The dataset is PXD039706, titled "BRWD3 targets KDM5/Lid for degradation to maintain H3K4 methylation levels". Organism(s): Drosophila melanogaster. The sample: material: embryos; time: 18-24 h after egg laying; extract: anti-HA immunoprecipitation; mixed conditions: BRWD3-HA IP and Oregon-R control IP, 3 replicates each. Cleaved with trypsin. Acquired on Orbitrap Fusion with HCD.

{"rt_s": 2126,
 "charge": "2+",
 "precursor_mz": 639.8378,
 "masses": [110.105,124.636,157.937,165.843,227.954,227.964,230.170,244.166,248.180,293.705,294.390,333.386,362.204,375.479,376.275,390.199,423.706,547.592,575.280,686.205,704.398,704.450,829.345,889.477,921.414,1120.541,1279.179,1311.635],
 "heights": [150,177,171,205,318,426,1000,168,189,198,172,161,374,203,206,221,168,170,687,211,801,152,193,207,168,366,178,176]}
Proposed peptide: [TMT6plex]-C[Carbamidomethyl]ANPC[Carbamidomethyl]AK[TMT6plex]
Reliability: likely, 75%
Next best: something else (long shot, 25%)
Precursor neutral mass: 1277.661 Da
Fragment ions:
ion	m/z
cleaved tag	230.170
y4	704.398
b3	575.280
a1	362.204
b1	390.199
y6	889.477
y1	376.275